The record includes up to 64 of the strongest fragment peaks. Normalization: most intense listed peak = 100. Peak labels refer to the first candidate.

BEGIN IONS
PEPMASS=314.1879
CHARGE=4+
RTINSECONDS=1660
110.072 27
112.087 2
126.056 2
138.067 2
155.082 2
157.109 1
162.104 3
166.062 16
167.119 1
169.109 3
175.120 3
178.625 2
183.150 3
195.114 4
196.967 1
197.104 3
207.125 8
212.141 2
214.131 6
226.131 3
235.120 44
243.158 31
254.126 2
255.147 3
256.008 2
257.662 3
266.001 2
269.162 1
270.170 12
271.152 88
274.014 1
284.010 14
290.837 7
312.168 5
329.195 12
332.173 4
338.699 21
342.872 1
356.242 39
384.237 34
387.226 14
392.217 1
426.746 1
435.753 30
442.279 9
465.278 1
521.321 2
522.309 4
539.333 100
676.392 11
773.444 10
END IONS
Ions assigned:
175.12: y1 +R
329.20: y3 +GP
442.28: y4 +L
539.33: y5 +P
270.17: y5 2+
676.39: y6 +H
338.70: y6 2+
773.44: y7 +P
387.23: y7 2+
435.75: y8 2+ +P
290.84: y8 3+
214.13: b2 +RG
271.15: b3 +G
384.24: b4 +L
157.11: y1-H2O
255.15: y2-NH3
312.17: y3-NH3
522.31: y5-NH3
197.10: b2-NH3
254.13: b3-NH3
243.16: a3
356.24: a4
155.08: int. GP
167.12: int. PP-CO
195.11: int. PP
207.13: int. PH-CO
235.12: int. PH
332.17: int. PPH
110.07: Imm-H
112.09: Imm-R-NH3
Best candidate: RGGLPPHPLGPR - 0.99
Modifications: none | Chemical formula: C56H92N20O13 | Calculated mass: 1252.7153 Da | Bonds covered: 9 of 11 | Protein's organism: Homo sapiens | Precursor neutral mass: 1252.722 Da

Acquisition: The sample is from Homo sapiens. Cleaved with trypsin. Which fragmentation method? HCD.